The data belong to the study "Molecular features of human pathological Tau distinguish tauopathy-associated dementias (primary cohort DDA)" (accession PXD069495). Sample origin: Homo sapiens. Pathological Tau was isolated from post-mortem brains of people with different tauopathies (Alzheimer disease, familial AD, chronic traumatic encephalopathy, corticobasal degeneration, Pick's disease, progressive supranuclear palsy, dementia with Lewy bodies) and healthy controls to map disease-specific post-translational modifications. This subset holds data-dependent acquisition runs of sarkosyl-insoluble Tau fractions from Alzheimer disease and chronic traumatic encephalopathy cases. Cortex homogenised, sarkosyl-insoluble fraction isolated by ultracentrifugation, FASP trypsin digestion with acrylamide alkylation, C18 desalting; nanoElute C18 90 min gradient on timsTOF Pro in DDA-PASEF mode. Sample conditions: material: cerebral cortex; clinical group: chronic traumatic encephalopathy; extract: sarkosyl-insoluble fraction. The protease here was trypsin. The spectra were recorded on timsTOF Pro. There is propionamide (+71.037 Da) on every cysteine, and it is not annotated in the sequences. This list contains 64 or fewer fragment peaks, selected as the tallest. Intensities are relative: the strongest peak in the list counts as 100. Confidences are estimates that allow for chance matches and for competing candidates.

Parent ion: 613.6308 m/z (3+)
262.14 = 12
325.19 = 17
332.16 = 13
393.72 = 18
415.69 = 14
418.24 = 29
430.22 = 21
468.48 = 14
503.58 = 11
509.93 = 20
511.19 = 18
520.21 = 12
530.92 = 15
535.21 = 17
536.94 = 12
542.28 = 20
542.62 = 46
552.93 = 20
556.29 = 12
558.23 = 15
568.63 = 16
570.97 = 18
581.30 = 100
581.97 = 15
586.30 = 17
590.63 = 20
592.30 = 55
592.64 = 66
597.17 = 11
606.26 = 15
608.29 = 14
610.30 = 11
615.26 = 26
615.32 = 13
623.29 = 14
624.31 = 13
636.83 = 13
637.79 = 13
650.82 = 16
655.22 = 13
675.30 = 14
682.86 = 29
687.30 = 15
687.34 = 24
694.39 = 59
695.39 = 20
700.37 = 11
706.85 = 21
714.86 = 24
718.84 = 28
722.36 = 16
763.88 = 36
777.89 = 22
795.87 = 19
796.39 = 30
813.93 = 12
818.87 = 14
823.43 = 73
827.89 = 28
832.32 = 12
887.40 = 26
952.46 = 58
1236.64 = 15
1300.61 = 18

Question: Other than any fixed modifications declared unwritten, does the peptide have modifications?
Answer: Yes. Modification entry: oxidation on M3 and oxidation on M6.

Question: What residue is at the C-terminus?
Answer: Arginine, R.

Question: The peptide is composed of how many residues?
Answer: 15 amino acid residues.

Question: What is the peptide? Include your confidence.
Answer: AIM[Oxidation]AHM[Oxidation]TVEEIYKDR
Posterior probability: 0.99
Other possibilities: none

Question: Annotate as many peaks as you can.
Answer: 418.24 = y3, 581.30 = y4, 694.39 = y5, 823.43 = y6, 952.46 = y7, 718.84 = y11++, 827.89 = y13++, 332.16 = b3, 687.30 = b6, 887.40 = b8, 818.87 = y13-H2O++, 592.30 = precursor-CH4SO+++, 592.64 = precursor-CH4SO+++ M+1